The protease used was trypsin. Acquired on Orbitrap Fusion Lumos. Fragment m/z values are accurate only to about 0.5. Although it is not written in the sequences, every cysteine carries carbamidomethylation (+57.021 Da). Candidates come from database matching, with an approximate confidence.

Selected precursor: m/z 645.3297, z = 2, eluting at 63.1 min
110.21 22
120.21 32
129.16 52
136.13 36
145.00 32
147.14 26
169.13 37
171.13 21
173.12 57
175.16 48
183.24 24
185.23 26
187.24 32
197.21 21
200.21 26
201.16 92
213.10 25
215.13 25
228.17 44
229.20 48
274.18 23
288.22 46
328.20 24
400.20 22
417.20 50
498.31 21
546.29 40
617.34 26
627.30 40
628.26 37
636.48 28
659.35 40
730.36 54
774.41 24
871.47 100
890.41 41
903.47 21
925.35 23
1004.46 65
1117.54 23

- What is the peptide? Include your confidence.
  - TALNCALELER | 0.99

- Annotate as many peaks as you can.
  145.00 → a2
173.12 → b2
175.16 → y1
400.20 → b4
417.20 → y3
546.29 → y4
636.48 → precursor-H2O²⁺
659.35 → y5
730.36 → y6
890.41 → y7
1004.46 → y8
1117.54 → y9

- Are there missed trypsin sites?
  The peptide contains none.

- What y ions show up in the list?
  y1, y3, y4, y5, y6, y7, y8 and y9.

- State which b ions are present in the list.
  b2 and b4.

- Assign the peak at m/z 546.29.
  Peak m/z 546.29 -> y4: the last 4 residues (ELER), charge 1+.